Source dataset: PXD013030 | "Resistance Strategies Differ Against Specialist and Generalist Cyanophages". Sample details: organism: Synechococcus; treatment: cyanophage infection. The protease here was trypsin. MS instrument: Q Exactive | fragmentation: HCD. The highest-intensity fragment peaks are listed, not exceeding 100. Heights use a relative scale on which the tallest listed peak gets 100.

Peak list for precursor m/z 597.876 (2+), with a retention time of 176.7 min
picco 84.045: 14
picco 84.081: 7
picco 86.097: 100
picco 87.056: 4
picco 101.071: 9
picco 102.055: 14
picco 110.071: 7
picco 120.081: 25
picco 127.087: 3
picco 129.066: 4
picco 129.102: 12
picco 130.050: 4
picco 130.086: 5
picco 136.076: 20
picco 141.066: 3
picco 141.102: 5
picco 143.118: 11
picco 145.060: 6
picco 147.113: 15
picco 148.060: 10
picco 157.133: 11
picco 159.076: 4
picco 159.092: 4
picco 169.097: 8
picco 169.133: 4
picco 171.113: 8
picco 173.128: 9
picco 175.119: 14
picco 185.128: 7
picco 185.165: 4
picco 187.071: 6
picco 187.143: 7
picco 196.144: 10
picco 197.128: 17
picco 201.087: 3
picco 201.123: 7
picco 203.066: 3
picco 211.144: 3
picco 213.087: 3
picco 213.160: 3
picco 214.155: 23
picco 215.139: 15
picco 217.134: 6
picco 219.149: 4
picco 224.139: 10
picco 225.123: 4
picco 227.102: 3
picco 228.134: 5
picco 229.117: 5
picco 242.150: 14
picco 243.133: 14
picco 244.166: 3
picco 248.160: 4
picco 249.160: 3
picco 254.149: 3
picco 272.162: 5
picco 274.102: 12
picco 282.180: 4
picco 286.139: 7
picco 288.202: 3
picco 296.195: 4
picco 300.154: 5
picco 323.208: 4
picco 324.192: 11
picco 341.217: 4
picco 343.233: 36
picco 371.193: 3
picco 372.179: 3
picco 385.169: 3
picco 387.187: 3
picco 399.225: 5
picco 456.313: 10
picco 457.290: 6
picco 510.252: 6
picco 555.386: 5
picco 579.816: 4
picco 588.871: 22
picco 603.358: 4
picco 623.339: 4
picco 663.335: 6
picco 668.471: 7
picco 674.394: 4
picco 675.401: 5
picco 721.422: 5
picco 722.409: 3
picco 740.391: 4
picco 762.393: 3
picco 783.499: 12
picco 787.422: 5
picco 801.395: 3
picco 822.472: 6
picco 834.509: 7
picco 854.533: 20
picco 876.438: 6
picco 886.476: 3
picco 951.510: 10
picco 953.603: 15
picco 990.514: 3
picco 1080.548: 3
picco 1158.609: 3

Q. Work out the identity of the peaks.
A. 86.097 = Imm-L/I | 343.233 = y3 | 214.155 = a2 | 588.871 = precursor-H2O++ | 854.533 = y8 | 197.128 = internal PV | 147.113 = y1 | 953.603 = y9 | 84.045 = Imm-Q-NH3 | 242.150 = b2 | 783.499 = y7 | 129.102 = y1-H2O | 324.192 = b3-NH3 | 143.118 = internal VA-CO | 224.139 = b2-H2O | 456.313 = y4 | 101.071 = a1 | 171.113 = internal VA | 286.139 = internal VAD | 84.081 = Imm-K-NH3 | 201.123 = internal DL-CO | 834.509 = b8-H2O | 668.471 = y6 | 510.252 = b5-NH3 | 187.071 = internal AD | 721.422 = b7-H2O | 229.117 = internal DL | 130.086 = y1-NH3 | 300.154 = internal ADL | 399.225 = internal LVAD | 555.386 = y5 | 323.208 = b3-H2O | 159.076 = internal AD-CO | 169.133 = internal PV-CO | 341.217 = b3 | 225.123 = b2-NH3 | 623.339 = b6-NH3 | 185.165 = internal LV-CO | 211.144 = internal LP | 213.160 = internal LV | 722.409 = b7-NH3

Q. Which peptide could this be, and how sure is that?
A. QLVADLVLPVK (confidence 99%)